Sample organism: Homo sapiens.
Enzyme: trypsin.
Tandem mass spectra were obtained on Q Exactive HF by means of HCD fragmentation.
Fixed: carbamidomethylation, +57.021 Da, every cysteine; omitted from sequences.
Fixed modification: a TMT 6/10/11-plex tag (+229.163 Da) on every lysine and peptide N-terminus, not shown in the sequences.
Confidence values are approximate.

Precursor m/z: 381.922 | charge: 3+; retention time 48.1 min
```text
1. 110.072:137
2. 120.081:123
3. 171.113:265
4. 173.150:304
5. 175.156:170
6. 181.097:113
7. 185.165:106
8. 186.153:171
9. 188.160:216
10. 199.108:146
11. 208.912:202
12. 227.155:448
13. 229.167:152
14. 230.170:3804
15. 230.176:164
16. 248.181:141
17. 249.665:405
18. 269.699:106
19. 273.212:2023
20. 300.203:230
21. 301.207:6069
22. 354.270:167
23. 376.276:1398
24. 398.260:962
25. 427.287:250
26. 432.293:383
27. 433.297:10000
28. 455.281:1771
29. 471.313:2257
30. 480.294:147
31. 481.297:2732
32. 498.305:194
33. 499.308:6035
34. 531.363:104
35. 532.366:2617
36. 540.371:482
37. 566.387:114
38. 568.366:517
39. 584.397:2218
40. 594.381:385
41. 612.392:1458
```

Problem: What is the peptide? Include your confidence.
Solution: APTIVGK
Reliability: 0.99

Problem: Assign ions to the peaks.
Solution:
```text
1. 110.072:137 n/a
2. 120.081:123 n/a
3. 171.113:265 int(PT-CO)
4. 173.150:304 n/a
5. 175.156:170 n/a
6. 181.097:113 int(PT-H2O)
7. 185.165:106 n/a
8. 186.153:171 n/a
9. 188.160:216 n/a
10. 199.108:146 int(PT)
11. 208.912:202 n/a
12. 227.155:448 n/a
13. 229.167:152 n/a
14. 230.170:3804 tag ion
15. 230.176:164 n/a
16. 248.181:141 n/a
17. 249.665:405 n/a
18. 269.699:106 n/a
19. 273.212:2023 a1
20. 300.203:230 n/a
21. 301.207:6069 b1
22. 354.270:167 n/a
23. 376.276:1398 y1
24. 398.260:962 b2
25. 427.287:250 n/a
26. 432.293:383 n/a
27. 433.297:10000 y2
28. 455.281:1771 n/a
29. 471.313:2257 a3
30. 480.294:147 n/a
31. 481.297:2732 b3-H2O
32. 498.305:194 n/a
33. 499.308:6035 b3
34. 531.363:104 n/a
35. 532.366:2617 y3
36. 540.371:482 n/a
37. 566.387:114 n/a
38. 568.366:517 n/a
39. 584.397:2218 a4
40. 594.381:385 b4-H2O
41. 612.392:1458 b4
```

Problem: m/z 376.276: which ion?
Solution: m/z 376.276 is labelled y1, which refers to the last residue (K), charge 1+.

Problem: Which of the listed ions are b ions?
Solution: b1, b2, b3 and b4.

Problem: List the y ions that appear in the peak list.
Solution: y1, y2 and y3.